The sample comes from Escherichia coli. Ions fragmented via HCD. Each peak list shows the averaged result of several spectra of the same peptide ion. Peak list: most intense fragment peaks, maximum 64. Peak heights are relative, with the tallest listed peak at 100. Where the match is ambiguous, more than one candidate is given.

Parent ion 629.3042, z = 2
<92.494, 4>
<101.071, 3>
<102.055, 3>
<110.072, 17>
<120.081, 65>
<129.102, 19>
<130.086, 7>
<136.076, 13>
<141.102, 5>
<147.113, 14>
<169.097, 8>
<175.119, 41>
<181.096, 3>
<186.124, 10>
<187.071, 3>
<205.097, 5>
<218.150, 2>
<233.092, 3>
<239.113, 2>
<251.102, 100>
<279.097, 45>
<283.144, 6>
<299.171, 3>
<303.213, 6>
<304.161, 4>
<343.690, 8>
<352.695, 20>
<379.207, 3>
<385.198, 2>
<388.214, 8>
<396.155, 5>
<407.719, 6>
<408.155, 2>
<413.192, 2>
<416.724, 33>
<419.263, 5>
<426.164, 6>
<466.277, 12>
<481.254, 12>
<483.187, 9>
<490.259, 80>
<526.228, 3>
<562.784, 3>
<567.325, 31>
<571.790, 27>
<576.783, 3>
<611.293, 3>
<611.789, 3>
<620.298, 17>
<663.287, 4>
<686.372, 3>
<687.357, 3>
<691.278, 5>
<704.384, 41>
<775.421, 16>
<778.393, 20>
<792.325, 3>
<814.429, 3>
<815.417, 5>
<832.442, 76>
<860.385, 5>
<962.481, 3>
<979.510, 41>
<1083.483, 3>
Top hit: DYFGAHTYKR (confident)
Molecular formula: C58H80N16O16 | Calculated monoisotopic mass: 1256.5938 Da | Cleavages seen: 9 of 9 | Order taken from the database: none
Interpreted peaks:
<92.494, 4> <unassigned>
<101.071, 3> <unassigned>
<102.055, 3> <unassigned>
<110.072, 17> <imm(H)>
<120.081, 65> <imm(F)>
<129.102, 19> <unassigned>
<130.086, 7> <unassigned>
<136.076, 13> <imm(Y)>
<141.102, 5> <unassigned>
<147.113, 14> <unassigned>
<169.097, 8> <unassigned>
<175.119, 41> <y1>
<181.096, 3> <unassigned>
<186.124, 10> <unassigned>
<187.071, 3> <unassigned>
<205.097, 5> <internal FG>
<218.150, 2> <unassigned>
<233.092, 3> <unassigned>
<239.113, 2> <internal HT>
<251.102, 100> <a2>
<279.097, 45> <b2>
<283.144, 6> <unassigned>
<299.171, 3> <unassigned>
<303.213, 6> <y2>
<304.161, 4> <unassigned>
<343.690, 8> <y5-H2O^2>
<352.695, 20> <y5^2>
<379.207, 3> <y6-H2O^2>
<385.198, 2> <unassigned>
<388.214, 8> <y6^2>
<396.155, 5> <unassigned>
<407.719, 6> <y7-H2O^2>
<408.155, 2> <b3-H2O>
<413.192, 2> <internal FGAH>
<416.724, 33> <y7^2>
<419.263, 5> <unassigned>
<426.164, 6> <b3>
<466.277, 12> <y3>
<481.254, 12> <y8-H2O^2>
<483.187, 9> <b4>
<490.259, 80> <y8^2>
<526.228, 3> <unassigned>
<562.784, 3> <y9-H2O^2>
<567.325, 31> <y4>
<571.790, 27> <y9^2>
<576.783, 3> <unassigned>
<611.293, 3> <unassigned>
<611.789, 3> <unassigned>
<620.298, 17> <parent-H2O^2>
<663.287, 4> <a6>
<686.372, 3> <y5-H2O>
<687.357, 3> <y5-NH3>
<691.278, 5> <b6>
<704.384, 41> <y5>
<775.421, 16> <y6>
<778.393, 20> <unassigned>
<792.325, 3> <b7>
<814.429, 3> <y7-H2O>
<815.417, 5> <y7-NH3>
<832.442, 76> <y7>
<860.385, 5> <unassigned>
<962.481, 3> <y8-NH3>
<979.510, 41> <y8>
<1083.483, 3> <b9>